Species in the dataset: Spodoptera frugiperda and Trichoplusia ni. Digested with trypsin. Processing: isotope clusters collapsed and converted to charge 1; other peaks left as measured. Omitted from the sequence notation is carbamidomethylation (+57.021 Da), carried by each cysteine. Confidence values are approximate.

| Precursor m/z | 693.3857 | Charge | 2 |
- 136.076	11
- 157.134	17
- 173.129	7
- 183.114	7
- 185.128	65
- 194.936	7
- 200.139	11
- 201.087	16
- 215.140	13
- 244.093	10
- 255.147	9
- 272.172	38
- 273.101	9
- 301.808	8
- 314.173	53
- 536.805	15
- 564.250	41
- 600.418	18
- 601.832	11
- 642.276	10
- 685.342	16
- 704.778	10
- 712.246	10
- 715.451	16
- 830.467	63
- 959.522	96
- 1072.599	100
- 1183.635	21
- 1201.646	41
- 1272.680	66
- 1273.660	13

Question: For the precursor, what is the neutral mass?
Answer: A neutral mass of 1384.757 Da follows from (m/z − 1.00728) × 2.

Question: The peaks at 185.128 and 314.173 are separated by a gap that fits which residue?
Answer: Gap 129.045: glutamate (E), residue mass 129.043.

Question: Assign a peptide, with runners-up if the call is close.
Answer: IAELEDDLALRK - 0.99

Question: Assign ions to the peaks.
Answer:
m/z 157.13: a2
m/z 185.13: b2
m/z 201.09: int. AE
m/z 314.17: b3
m/z 536.81: y9++
m/z 600.42: y5
m/z 715.45: y6
m/z 830.47: y7
m/z 959.52: y8
m/z 1072.60: y9
m/z 1183.64: y10-H2O
m/z 1201.65: y10
m/z 1272.68: y11

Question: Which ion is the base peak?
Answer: That peak, m/z 1072.599, is y9: the last 9 residues (LEDDLALRK), charge 1+.

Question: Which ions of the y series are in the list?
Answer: y5, y6, y7, y8, y9, y10 and y11.

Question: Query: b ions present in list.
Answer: b2 and b3.